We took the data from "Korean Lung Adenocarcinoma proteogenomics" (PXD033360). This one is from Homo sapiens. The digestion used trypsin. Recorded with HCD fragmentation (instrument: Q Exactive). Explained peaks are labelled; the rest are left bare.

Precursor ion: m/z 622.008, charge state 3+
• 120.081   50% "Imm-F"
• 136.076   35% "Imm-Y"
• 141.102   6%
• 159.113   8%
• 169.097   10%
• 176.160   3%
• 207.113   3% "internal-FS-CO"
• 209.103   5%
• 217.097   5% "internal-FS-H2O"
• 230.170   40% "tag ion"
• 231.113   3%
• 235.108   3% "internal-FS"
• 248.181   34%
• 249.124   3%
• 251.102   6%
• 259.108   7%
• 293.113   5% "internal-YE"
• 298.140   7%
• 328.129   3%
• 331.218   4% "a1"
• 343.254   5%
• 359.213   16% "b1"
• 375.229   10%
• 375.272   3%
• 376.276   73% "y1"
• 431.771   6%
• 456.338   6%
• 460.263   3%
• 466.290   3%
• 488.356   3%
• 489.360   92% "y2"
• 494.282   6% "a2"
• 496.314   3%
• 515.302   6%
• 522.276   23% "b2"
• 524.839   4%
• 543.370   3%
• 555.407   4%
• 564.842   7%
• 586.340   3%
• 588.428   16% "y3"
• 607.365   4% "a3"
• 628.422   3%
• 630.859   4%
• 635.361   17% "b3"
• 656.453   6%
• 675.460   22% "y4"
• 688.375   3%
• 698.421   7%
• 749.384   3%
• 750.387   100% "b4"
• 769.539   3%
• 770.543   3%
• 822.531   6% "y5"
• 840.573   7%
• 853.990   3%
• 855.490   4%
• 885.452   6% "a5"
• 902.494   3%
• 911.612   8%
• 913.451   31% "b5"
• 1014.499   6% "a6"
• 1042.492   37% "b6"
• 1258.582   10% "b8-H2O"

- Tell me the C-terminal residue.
  Lysine [K].

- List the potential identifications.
  (tmt)-EYIDYEFSVLK(tmt)
Reliability: almost certain
Not ruled out: n/a

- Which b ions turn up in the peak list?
  b1, b2, b3, b4, b5 and b6.